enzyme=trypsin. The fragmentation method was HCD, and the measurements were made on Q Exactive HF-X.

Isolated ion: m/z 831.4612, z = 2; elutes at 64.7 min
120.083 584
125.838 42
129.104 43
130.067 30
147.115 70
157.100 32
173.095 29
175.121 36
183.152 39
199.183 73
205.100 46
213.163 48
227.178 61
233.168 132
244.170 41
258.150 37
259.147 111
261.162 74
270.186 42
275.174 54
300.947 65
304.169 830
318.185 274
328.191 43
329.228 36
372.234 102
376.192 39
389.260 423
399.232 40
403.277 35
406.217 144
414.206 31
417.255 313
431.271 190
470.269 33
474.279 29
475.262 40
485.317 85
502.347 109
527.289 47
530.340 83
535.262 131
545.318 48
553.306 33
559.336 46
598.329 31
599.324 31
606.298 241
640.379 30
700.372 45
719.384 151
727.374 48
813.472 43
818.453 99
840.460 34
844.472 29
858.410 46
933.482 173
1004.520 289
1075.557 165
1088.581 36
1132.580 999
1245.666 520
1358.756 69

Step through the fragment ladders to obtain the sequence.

Taking the precursor at m/z 831.4612 with its charge of 2+, we get a neutral mass of 1660.908 Da.

y ions, from the C-terminus, starting at water plus a proton (19.018):
y1 147.115: +128.097 = K
y2 275.174: +128.059 = Q
y3 406.217: +131.043 = M
y4 535.262: +129.045 = E
y5 606.298: +71.036 = A
y6 719.384: +113.086 = L/I
y7 818.453: +99.069 = V
y8 933.482: +115.029 = D
y9 1004.520: +71.038 = A
y10 1075.557: +71.037 = A
y11 1132.580: +57.023 = G
y12 1245.666: +113.086 = L/I
y13 1358.756: +113.090 = L/I
Remaining mass between the last y ion and MH+: 303.16 = a gap that may be F + R (this step gives no order)

b series (read from the N-terminus; start 1.007, a proton):
b? 157.100: +156.093 = a gap that may be R, or G + V (this step gives no order)
b? 304.169: +147.069 = F
b? 417.255: +113.086 = L/I
b? 530.340: +113.085 = L/I
b? 844.472: +314.132 = a gap that may be Q + W (this step gives no order)

These singly charged ions give only part of the sequence: [156.093]FLLGAADVLAEMQK. Leu and Ile weigh the same, so both are written L.

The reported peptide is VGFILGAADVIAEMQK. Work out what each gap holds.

156.093 = VG (calculated 156.090)
Total: 1660.886 Da calculated, 1660.908 Da from the precursor.

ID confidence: confident
Matched peaks:
F immonium 120.08
a2 129.10
y1 147.12
b2 157.10
internal IL-CO 199.18
internal GF 205.10
internal VI 213.16
internal IL 227.18
internal FI-CO 233.17
y2-NH3 258.15
internal FI 261.16
y2 275.17
b3 304.17
internal GFI 318.19
internal DVI 328.19
a4 389.26
internal ADVI 399.23
y3 406.22
b4 417.26
internal GFIL 431.27
a5 502.35
b5 530.34
y4 535.26
y5 606.30
y6 719.38
y7 818.45
b9 844.47
y8 933.48
y9 1004.52
y10 1075.56
y11 1132.58
y12 1245.67
y13 1358.76